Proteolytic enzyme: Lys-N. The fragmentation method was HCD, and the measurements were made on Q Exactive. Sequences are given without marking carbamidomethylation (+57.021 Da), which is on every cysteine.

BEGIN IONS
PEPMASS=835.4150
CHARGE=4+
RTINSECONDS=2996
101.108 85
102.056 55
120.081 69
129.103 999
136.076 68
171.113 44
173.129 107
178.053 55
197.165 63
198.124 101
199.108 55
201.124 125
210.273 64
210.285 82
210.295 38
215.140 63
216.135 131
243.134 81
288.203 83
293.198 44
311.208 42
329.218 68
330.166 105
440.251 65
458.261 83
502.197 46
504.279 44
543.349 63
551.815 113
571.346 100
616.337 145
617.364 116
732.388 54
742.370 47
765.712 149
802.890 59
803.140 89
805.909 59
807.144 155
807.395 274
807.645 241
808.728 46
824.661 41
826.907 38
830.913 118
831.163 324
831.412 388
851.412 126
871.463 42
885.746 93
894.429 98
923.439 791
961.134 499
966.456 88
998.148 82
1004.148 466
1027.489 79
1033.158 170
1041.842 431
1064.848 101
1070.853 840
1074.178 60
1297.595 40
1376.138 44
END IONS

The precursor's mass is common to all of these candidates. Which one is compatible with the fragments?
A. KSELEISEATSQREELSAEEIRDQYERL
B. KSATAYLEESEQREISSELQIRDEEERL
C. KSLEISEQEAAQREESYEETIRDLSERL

Option C. Series b and y, matched ions: 7 for A, 4 for B and 20 for C.

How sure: confident, 99%
Interpreted peaks: 1070.853 y_27^3 | 923.439 y_23^3 | 961.134 y_24^3 | 1004.148 y_25^3 | 1041.842 y_26^3 | 831.412 p-NH3^4+i | 831.163 p-NH3^4 | 765.712 y_19^3 | 616.337 y_10^2 | 216.135 b_2 | 851.412 y_21^3 | 201.124 int(SL) | 830.913 p-H2O^4 | 617.364 y_5 | 551.815 y_9^2 | 173.129 int(SL-CO) | 330.166 int(SLE) | 198.124 b_2-H2O | 571.346 b_5 | 894.429 y_22^3 | 101.108 a_1 | 458.261 b_4 | 288.203 y_2 | 243.134 int(LE) | 1027.489 b_9-NH3 | 329.218 b_3 | 136.076 immonium Y | 440.251 b_4-H2O | 543.349 a_5 | 215.140 int(TI) | 805.909 y_13^2 | 102.056 immonium E | 199.108 b_2-NH3 | 732.388 y_6 | 808.728 y_20^3 | 1376.138 y_23-NH3^2 | 504.279 y_4 | 311.208 b_3-H2O | 871.463 y_7-NH3